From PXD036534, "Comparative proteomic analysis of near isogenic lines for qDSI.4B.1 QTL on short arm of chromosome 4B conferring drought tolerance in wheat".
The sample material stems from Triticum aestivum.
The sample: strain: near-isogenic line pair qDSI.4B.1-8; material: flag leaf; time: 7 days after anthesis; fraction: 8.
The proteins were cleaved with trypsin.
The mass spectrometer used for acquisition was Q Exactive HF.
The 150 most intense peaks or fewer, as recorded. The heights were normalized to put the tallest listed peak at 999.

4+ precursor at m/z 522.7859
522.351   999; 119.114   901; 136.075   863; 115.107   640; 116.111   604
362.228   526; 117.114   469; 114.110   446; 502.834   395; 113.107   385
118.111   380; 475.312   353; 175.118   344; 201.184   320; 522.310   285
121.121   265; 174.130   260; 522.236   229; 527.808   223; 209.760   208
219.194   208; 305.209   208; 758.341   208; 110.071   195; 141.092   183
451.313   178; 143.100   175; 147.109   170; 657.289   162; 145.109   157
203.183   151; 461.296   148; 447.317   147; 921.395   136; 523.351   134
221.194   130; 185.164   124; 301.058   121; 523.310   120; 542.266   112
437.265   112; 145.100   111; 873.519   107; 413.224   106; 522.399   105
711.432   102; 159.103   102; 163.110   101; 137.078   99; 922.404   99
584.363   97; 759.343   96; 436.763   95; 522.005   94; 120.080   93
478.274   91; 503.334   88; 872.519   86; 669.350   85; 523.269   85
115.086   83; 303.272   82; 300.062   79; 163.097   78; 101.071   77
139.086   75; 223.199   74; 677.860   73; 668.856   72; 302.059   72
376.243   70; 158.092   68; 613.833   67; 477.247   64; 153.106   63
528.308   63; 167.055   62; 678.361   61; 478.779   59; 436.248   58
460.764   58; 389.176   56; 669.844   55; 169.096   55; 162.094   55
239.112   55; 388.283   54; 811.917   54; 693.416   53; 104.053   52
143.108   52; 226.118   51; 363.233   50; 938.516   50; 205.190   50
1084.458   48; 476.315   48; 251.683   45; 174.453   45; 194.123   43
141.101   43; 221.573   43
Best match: [+304.2054]-GIPK[+304.2054]YYTDETHR
Probability: 0.99
Mods: an iTRAQ 8-plex tag on the N-terminus and an iTRAQ 8-plex tag on K4 | Elemental formula: C80[13C]14H146N24[15N]2O27 | Theoretical neutral mass: 2087.1261 Da | Share of listed intensity explained: 51% | Bonds covered: 9 of 11 | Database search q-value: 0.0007 | Precursor neutral mass: 2087.114 Da | Stretches of unproven order: P3-K4, T10-H11
Fragment matches:
y(1)+: 175.12
y(3)+: 413.22
y(4)+: 542.27
y(5)+: 657.29
y(6)+: 758.34
y(7)+: 921.40
y(8)+: 1084.46
b(1)+: 362.23
b(2)+: 475.31
b(4)++: 502.83
b(5)++: 584.36
y(1)-NH3+: 158.09
a(2)+: 447.32
int(PK[+304.2054]Y): 693.42
imm H: 110.07
imm Y: 136.08
tag ion: 305.21
reporter: 113.11
reporter: 114.11
reporter: 115.11
reporter: 116.11
reporter: 117.11
reporter: 118.11
reporter: 119.11
reporter: 121.12
imm Y isotope: 137.08
b(1)+ isotope: 363.23
b(2)+ isotope: 476.32
b(4)++ isotope: 503.33
y(6)+ isotope: 759.34
y(7)+ isotope: 922.40